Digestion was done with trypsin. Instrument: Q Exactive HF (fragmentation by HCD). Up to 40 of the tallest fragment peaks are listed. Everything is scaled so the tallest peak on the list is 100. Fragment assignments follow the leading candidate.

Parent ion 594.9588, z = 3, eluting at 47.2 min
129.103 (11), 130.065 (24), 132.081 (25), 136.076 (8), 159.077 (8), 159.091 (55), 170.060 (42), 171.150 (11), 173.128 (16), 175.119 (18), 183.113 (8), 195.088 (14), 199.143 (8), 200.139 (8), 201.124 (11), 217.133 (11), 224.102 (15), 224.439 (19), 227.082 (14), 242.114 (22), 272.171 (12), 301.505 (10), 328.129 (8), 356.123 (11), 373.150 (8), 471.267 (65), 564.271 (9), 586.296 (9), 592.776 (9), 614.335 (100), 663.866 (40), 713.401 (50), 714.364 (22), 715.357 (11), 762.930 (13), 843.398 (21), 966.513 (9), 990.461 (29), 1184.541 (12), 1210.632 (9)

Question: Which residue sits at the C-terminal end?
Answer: Arginine, i.e. R.

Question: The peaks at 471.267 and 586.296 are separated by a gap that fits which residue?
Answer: The residue matching the gap of 115.029 is aspartate (D), residue mass 115.027.

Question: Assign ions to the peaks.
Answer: 175.119 y1 +R, 471.267 y5, 586.296 y6 +D, 714.364 y8 +GA, 843.398 y9 +E, 990.461 y10 +F, 564.271 y11(2+) +H, 1184.541 y12 +G, 592.776 y12(2+), 373.150 b3 +WGE, 159.091 immonium W

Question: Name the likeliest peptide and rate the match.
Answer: WGELIGHFEGADGPAAR (0.99)